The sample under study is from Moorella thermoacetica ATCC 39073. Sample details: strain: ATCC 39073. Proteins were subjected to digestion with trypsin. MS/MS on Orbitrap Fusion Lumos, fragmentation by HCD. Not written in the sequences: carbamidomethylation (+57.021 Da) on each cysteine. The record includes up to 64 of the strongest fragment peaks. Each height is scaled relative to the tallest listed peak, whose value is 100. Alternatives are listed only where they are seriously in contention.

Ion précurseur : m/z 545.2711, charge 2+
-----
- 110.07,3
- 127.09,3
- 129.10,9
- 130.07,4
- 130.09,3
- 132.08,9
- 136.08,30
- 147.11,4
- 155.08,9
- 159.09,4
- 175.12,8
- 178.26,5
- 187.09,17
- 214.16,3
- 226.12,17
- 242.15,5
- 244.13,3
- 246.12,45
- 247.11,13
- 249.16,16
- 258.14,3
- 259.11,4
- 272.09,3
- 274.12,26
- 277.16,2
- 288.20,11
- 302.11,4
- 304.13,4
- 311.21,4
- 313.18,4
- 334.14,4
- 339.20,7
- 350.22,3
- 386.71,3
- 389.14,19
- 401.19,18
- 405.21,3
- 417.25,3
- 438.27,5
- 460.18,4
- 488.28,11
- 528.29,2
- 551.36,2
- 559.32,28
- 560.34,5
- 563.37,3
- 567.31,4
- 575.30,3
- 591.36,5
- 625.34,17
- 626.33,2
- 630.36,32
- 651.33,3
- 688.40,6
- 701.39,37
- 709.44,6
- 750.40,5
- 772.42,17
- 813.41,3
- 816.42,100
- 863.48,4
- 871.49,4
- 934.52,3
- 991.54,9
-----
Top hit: SWDAAAAELR
Estimated probability: 0.99
Modified residues: none | Molecular formula: C47H72N14O16 | Theoretical neutral mass: 1088.5251 Da | Precursor error: +2.4 ppm | Bond coverage: 8 of 9 | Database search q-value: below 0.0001 | Observed mass: 1088.528 Da | Order not shown by the fragments: S1-W2
Annotated peaks: 175.12: y1 | 288.20: y2 | 417.25: y3 | 488.28: y4 | 559.32: y5 | 630.36: y6 | 701.39: y7 | 816.42: y8 | 274.12: b2 | 389.14: b3 | 460.18: b4 | 246.12: a2 | 302.11: internal WD | 159.09: W immonium